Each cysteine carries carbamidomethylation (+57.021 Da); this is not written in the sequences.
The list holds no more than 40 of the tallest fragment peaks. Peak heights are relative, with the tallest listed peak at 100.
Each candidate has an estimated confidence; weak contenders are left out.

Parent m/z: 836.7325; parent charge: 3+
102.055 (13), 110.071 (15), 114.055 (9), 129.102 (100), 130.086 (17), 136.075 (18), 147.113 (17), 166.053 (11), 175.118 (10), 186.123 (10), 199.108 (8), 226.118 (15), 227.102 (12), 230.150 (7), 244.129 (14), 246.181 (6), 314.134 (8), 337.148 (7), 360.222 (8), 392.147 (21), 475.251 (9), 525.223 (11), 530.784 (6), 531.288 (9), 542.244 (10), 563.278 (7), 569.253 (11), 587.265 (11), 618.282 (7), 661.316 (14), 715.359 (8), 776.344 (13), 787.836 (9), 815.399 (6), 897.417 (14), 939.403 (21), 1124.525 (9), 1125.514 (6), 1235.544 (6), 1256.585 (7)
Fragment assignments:
- E immonium, 102.055
- b1, 114.055
- y1-H2O, 129.102
- y1-NH3, 130.086
- Y immonium, 136.075
- y1, 147.113
- y2, 246.181
- internal-PSE, 314.134
- y3, 360.222
- y4, 475.251
- internal-PSELD, 542.244
- b5-H2O, 569.253
- b5, 587.265
- y11-NH3++, 618.282
- y6, 661.316
- b6, 715.359
- y7, 776.344
- y16++, 897.417
- y8, 939.403
- y10, 1124.525
- y11-NH3, 1235.544
- b11, 1256.585
Possible identities:
* [+42.0106]-AEDKTKPSELDQGKYDADDNVK (99%)
Chemical formula: C105H166N28O43 | Calculated monoisotopic mass: 2507.1664 Da | Bonds covered: 12 of 21

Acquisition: Sampled organism(s): Homo sapiens. Experimental condition: material: primary fibroblasts; treatment: interleukin 1-beta; extract: cytoplasmic fraction; method: Q Exactive, data-dependent, label-free. The proteins underwent trypsin digestion. Dissociation method: HCD.